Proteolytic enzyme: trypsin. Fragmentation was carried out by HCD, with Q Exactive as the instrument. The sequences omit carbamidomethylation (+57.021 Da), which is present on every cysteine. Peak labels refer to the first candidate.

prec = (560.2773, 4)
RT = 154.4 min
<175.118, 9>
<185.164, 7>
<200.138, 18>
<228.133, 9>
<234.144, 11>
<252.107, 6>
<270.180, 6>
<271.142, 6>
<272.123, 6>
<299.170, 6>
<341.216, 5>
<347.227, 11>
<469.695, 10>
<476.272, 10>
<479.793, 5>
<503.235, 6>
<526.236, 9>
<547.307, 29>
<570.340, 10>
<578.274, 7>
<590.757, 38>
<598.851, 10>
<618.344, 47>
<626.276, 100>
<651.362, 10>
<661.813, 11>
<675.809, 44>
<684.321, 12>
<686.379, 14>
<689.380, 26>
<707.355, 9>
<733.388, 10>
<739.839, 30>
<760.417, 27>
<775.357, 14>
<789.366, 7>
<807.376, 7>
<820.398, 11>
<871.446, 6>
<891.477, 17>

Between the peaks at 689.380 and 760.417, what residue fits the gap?
Spacing 71.037 -> alanine (A), residue mass 71.037.

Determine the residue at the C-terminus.
K, lysine.

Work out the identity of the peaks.
b12++ 626.276 | y6 618.344 | b13++ 675.809 | b11++ 590.757 | b14++ 739.839 | y5 547.307 | y8 760.417 | y7 689.380 | VQ-CO internal 200.138 | b15++ 775.357 | y2 234.144 | y3 347.227 | b9++ 469.695 | y4 476.272 | VQ internal 228.133 | b10++ 526.236 | b3 252.107 | AAE internal 272.123 | AVQ internal 299.170 | y9-NH3 871.446

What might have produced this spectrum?
GGHQGSNYHLEAVQAAAAELSK
How sure: 99%

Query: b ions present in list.
b3, b9, b10, b11, b12, b13, b14 and b15.

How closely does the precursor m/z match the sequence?
m/z (calc) = 560.2779; error = -1.1 ppm.

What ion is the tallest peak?
The peak at m/z 626.276 comes from b12++, that is, the first 12 residues (GGHQGSNYHLEA), charge 2+.

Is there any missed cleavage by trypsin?
Zero missed sites.